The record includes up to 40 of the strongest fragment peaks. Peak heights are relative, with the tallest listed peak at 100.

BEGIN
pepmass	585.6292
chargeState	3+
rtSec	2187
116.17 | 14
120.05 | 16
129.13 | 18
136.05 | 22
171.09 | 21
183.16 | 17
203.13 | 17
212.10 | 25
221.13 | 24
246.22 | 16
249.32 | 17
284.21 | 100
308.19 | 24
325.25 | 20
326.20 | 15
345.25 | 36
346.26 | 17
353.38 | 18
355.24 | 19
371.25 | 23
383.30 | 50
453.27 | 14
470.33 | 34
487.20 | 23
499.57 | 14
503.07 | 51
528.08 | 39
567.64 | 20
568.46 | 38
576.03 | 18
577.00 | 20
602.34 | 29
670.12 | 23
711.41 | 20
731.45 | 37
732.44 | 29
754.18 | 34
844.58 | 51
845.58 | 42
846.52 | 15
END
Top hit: FTPAGAAAASAQSSFKDK
P(correct): 90%
PTMs: none
Calculated monoisotopic mass: 1753.8635 Da
Precursor error: +1.3 ppm
Explained intensity: 19%
Cleavages seen: 4 of 17
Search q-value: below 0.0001
Species: Toxoplasma gondii
Neutral mass: 1753.866 Da
Residues the ladder does not order: F1-T2, P3-A4, G5-A9, S10-Q12, S13-K18
Peak annotations: 120.05 = imm(F), 129.13 = y1-18, 221.13 = a2, 499.57 = y9^2, 503.07 = y16^3, 670.12 = y14^2, 711.41 = y6, 754.18 = y16^2

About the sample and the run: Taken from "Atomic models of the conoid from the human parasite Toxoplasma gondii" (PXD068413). The analysed material came from Toxoplasma gondii. Isolated conoid preparation run on 12% Bis-Tris SDS-PAGE, lanes cut into three sections and pooled, in-gel trypsin digestion; 2 h gradient on C18 CSH nanocolumn, Orbitrap Eclipse OT-IT-HCD. Protease used: trypsin. Measured on Orbitrap Eclipse. Fragment masses are of low resolution, good to about 0.5 m/z.